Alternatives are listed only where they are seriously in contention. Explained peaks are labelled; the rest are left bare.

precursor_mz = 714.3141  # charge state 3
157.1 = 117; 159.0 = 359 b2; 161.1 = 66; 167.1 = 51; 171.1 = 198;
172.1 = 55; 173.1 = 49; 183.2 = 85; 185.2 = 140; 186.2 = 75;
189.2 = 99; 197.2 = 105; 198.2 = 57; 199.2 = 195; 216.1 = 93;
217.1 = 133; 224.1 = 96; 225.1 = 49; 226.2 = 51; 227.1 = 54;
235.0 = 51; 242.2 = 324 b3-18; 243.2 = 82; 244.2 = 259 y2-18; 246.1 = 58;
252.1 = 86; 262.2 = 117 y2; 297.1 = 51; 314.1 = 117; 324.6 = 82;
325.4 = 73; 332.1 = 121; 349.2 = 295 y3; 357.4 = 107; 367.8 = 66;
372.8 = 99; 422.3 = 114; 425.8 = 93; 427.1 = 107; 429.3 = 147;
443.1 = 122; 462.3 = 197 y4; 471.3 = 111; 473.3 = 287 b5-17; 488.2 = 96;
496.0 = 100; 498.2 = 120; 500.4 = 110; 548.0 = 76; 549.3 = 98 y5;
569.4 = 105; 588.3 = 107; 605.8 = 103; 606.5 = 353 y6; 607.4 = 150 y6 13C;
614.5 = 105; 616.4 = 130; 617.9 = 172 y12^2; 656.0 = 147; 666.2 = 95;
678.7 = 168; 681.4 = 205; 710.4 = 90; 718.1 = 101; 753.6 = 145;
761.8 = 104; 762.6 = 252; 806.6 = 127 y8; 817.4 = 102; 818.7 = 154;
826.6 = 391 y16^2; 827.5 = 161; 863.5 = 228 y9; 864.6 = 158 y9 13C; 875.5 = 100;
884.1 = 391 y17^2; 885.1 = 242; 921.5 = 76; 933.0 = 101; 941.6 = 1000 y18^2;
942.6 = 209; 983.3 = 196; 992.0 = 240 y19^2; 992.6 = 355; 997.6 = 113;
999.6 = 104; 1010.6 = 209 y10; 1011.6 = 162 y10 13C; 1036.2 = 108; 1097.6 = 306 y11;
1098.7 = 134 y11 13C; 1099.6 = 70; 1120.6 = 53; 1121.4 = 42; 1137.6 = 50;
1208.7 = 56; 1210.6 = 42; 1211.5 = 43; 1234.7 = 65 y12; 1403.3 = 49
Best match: ASTN(+0.98)N(+0.98)ESSNHSFGSLGSLSDK 90%
Modified residues: deamidation on N4 and deamidation on N5
Formula: C86H133N25O39
Monoisotopic mass: 2139.9193 Da
Error: +0.6 ppm
Cleavages seen: 14 of 20
Protein: Serine/threonine-protein kinase tousled-like 1 (TLK1, Q9UKI8)
Location: 87-107
Species: Homo sapiens

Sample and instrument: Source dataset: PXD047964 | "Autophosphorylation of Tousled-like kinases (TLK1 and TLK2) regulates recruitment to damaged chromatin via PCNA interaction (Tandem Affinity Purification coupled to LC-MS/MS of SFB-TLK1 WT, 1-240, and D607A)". The sample is from Homo sapiens. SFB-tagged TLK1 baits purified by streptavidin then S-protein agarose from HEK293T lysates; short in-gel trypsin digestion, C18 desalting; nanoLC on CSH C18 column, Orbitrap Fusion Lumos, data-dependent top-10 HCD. Sample conditions: strain: HEK293T; material: cells; treatment: tandem affinity purification with SFB-TLK1 bait; extract: streptavidin and S-protein affinity purified complexes. Digested with trypsin. Run on Orbitrap Fusion Lumos. Low-resolution MS/MS; allow 0.5 m/z on fragment masses.